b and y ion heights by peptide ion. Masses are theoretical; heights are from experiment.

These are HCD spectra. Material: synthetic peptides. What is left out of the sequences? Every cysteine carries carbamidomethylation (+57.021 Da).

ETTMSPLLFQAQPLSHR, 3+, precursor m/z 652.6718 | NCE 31
175.119 200 y1
231.098 110 b2
305.177 110 y5++
312.178 30 y2
332.145 30 b3
399.210 140 y3
512.294 60 y4
542.288 60 y9++
598.830 130 y10++
609.347 999 y5
655.372 100 y11++
703.899 919 y12++
737.405 300 y6
747.415 539 y13++
808.442 529 y7
812.935 60 y14++
863.459 150 y15++
936.501 470 y8
1083.569 549 y9
1196.653 210 y10

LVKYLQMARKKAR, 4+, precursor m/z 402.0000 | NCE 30
175.119 50 y1
213.160 40 b2
246.156 10 y2
365.246 80 y6++
422.248 40 y10+++
430.766 310 y7++
464.947 290 y11+++
494.795 240 y8++
497.970 90 y12+++
504.318 30 b4
551.337 290 y9++
632.869 999 y10++
696.916 130 y11++

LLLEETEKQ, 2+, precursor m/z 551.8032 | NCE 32
147.076 180 y1
227.175 999 b2
275.171 450 y2
340.259 80 b3
404.214 120 y3
438.719 90 y7++
505.262 220 y4
634.304 410 y5
763.347 579 y6
876.431 989 y7
989.515 230 y8

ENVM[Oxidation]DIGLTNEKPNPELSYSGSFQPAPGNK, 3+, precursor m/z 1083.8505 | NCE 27
244.093 240 b2
343.161 126 b3
415.230 999 y4
583.320 746 y6
605.224 164 b5
711.378 51 y7
718.308 152 b6
839.907 89 y16++
858.447 76 y8
888.413 89 b8
945.479 76 y9
955.962 76 b17++
989.461 51 b9
1002.500 190 y10
1081.010 51 b19++
1089.532 303 y11
1181.569 114 y22++
1252.596 126 y12
1266.622 519 y24++
1323.164 63 y25++
1339.628 266 y13
1380.677 101 y26++
1452.712 51 y14

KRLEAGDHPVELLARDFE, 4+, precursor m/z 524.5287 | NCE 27
148.060 230 y1
264.169 20 b4++
295.129 30 y2
319.151 30 y5++
335.514 30 b9+++
368.537 190 b10+++
375.693 140 y6++
385.711 10 b7++
411.551 410 b11+++
432.235 50 y7++
449.246 120 b12+++
454.241 619 b8++
486.940 20 b13+++
502.767 50 b9++
552.301 120 b10++
562.653 50 b15+++
566.257 140 y4
594.817 200 y10++
600.995 170 b16+++
616.823 809 b11++
637.294 999 y5
650.018 320 b17+++
656.338 40 y17+++
663.346 10 y11++
673.365 909 b12++
729.907 80 b13++
749.370 20 y13++
750.378 400 y6
770.416 40 b7
784.889 30 y14++
863.462 120 y7
907.474 40 b8
974.524 20 b17++
992.505 220 y8

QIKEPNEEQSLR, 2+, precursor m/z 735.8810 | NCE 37
175.119 100 y1
242.150 30 b2
288.203 20 y2
375.235 40 y3
486.741 40 y8++
499.287 20 b4
503.294 90 y4
615.310 30 y10++
632.336 80 y5
761.379 50 y6
875.422 60 y7
972.474 999 y8
1101.517 210 y9
1229.612 230 y10

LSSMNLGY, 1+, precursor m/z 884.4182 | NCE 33
182.081 130 y1
201.123 160 b2
239.103 110 y2
288.155 320 b3
352.187 160 y3
419.196 100 b4
466.230 120 y4
533.239 999 b5
597.270 40 y5
646.323 549 b6
703.344 60 b7
771.334 20 y7

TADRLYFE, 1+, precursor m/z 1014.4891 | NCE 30
148.060 70 y1
173.092 120 b2
295.129 110 y2
444.220 440 b4
557.304 130 b5
720.367 150 b6
727.377 999 y5
867.436 280 b7

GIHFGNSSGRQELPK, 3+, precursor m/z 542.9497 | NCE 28
147.113 80 y1
171.113 40 b2
244.166 439 y2
308.172 359 b3
357.250 40 y3
455.240 80 b4
586.805 479 y11++
635.800 359 b12++
660.339 999 y12++
692.342 439 b13++
728.868 439 y13++

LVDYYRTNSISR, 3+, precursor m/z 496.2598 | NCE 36
175.119 170 y1
213.160 90 b2
262.151 40 y2
328.187 30 b3
375.235 20 y3
417.233 30 y7++
462.267 40 y4
498.765 120 y8++
576.310 70 y5
580.296 709 y9++
637.810 999 y10++
677.358 180 y6
687.344 310 y11++

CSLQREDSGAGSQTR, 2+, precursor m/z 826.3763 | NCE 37
175.119 400 y1
248.070 270 b2
276.167 50 y2
361.154 160 b3
489.213 40 b4
491.257 40 y4
548.279 160 y5
619.316 50 y6
645.314 50 b5
676.337 190 y7
702.845 50 y13++
746.361 170 y14++
763.369 999 y8
774.356 60 b6
878.396 290 y9
889.383 809 b7
976.415 50 b8
1007.439 310 y10
1104.474 110 b10
1161.495 130 b11
1248.527 70 b12

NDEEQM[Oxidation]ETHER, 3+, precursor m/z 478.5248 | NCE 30
175.119 535 y1
221.114 98 y3++
230.077 591 b2
271.638 310 y4++
304.162 619 y2
336.159 155 y5++
359.120 169 b3
409.677 760 y6++
441.220 802 y3
473.706 338 y7++
538.227 619 y8++
542.268 999 y4
602.749 492 y9++
660.262 450 y10++
671.311 844 y5
818.346 520 y6
946.405 183 y7